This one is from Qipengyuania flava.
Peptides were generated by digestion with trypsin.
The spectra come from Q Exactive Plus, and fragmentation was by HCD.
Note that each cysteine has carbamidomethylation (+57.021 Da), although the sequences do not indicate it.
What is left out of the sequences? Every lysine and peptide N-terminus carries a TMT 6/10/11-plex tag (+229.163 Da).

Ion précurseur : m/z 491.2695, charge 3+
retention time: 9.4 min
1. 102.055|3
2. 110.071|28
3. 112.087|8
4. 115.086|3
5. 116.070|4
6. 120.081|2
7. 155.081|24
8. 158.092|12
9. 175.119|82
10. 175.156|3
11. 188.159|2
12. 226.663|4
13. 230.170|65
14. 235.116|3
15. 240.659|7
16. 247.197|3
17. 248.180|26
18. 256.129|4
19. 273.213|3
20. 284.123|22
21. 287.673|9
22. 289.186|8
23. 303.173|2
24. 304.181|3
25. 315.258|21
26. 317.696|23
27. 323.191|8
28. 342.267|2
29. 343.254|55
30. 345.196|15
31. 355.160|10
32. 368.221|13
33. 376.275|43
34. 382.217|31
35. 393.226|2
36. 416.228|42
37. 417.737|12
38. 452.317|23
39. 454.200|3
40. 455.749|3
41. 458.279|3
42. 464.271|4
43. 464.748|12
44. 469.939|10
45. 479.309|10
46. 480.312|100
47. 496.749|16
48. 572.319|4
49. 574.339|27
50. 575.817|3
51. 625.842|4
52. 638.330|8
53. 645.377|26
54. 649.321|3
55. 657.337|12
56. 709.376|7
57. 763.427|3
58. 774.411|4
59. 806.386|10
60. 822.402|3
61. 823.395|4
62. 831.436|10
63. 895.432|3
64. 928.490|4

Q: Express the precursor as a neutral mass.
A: Neutral mass: 1470.787 Da; formula: (m/z − 1.00728) × 3.

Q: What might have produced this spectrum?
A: IHPGEAM[+15.9949]DK
Chance of being right: 99%
Runners-up: none

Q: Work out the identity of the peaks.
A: 102.055 (imm(E)); 110.071 (imm(H)); 155.081 (internal PG); 230.170 (intact tag); 235.116 (internal HP); 240.659 (b2(2+)); 284.123 (internal PGE); 289.186 (b3(2+)); 315.258 (a1); 317.696 (b4(2+)); 343.254 (b1); 355.160 (internal PGEA); 376.275 (y1); 382.217 (b5(2+)); 417.737 (b6(2+)); 452.317 (a2); 464.748 (y7-64(2+)); 469.939 (p-64(3+)); 480.312 (b2); 496.749 (y7(2+)); 574.339 (y3-64); 638.330 (y3); 645.377 (y4-64); 709.376 (y4); 763.427 (b5); 831.436 (y6-64); 895.432 (y6); 928.490 (y7-64)

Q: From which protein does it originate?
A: Glutamine synthetase (glnA3, A0A3T1CGW5), residues 387 to 395; number of other genes with the same peptide: 1.

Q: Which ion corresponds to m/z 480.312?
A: At m/z 480.312 the ion is b2, which denotes the first 2 residues (IH), charge 1+.

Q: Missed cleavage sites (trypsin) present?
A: The peptide contains none.